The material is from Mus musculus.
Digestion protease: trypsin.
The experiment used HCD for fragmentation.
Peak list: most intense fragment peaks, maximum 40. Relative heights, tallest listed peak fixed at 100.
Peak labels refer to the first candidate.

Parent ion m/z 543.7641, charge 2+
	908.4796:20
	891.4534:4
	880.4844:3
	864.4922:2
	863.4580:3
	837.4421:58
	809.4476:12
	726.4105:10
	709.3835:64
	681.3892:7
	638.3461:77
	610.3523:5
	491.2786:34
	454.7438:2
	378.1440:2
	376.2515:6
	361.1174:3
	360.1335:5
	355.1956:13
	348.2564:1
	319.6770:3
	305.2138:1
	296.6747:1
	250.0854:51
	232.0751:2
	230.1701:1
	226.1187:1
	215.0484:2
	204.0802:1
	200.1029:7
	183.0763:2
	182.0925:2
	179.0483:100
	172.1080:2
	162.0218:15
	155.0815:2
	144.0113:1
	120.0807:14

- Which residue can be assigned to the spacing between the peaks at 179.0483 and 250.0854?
  The match is alanine (A): gap 71.0371, residue mass 71.0371.

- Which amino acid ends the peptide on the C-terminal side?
  C, cysteine.

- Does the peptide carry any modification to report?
  Yes, a TMTpro tag on the N-terminus and carbamidomethylation on C7.

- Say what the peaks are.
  {"179.05": "y1+", "250.09": "y2+", "378.14": "y3+", "376.25": "b1+", "491.28": "b2+", "638.35": "b3+", "709.38": "b4+", "837.44": "b5+", "908.48": "b6+", "232.08": "y2-H2O+", "360.13": "y3-H2O+", "361.12": "y3-NH3+", "891.45": "b6-NH3+", "348.26": "a1+", "610.35": "a3+", "681.39": "a4+", "809.45": "a5+", "880.48": "a6+", "172.11": "int AQ-CO", "200.10": "int AQ", "120.08": "F immonium", "305.21": "intact tag"}

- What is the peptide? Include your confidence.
  [TMTpro]-ADFAQAC[Carbamidomethyl]
Assignment confidence: near certain, 99%

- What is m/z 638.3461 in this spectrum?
  m/z 638.3461 represents b3+, namely the first 3 residues (ADF), charge 1+.

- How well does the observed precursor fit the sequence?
  The mass error is 0.0 ppm, as the calculated m/z is 543.7641.

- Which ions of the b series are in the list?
  b1, b2, b3, b4, b5 and b6.